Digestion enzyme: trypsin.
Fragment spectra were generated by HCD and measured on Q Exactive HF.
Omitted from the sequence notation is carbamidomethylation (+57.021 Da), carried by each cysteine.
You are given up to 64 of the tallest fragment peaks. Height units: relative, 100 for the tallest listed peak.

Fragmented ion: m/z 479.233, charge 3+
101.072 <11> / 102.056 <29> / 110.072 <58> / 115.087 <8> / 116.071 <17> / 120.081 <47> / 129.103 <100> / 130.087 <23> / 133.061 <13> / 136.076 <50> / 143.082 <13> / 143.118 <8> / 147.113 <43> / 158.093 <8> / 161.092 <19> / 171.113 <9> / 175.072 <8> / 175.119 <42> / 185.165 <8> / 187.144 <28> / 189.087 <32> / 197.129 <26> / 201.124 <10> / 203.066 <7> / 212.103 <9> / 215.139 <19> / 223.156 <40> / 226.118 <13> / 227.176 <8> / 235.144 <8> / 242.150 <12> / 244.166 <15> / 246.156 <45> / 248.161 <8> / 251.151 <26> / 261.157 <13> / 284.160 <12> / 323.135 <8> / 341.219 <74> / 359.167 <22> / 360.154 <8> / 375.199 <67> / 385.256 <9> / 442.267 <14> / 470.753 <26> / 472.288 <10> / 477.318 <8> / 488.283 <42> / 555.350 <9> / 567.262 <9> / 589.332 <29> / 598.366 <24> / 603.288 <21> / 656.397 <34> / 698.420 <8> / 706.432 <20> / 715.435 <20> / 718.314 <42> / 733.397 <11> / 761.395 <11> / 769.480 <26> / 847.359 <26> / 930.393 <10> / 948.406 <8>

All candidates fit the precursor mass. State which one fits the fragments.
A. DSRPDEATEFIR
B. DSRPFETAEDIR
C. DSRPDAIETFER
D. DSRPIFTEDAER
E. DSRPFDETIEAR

The peptide is DSRPFDETIEAR (E). Per candidate, the matched b and y ions number 3 for A, 4 for B, 4 for C, 4 for D and 11 for E.

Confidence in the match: high
Explained peaks:
- imm. E, 102.056
- imm. F, 120.081
- y1-17, 158.093
- a2, 175.072
- y1, 175.119
- b2, 203.066
- y2, 246.156
- b3, 359.167
- int(PFD), 360.154
- y3, 375.199
- y4, 488.283
- y5, 589.332
- b5, 603.288
- b6, 718.314
- b7, 847.359
- b8-18, 930.393
- b8, 948.406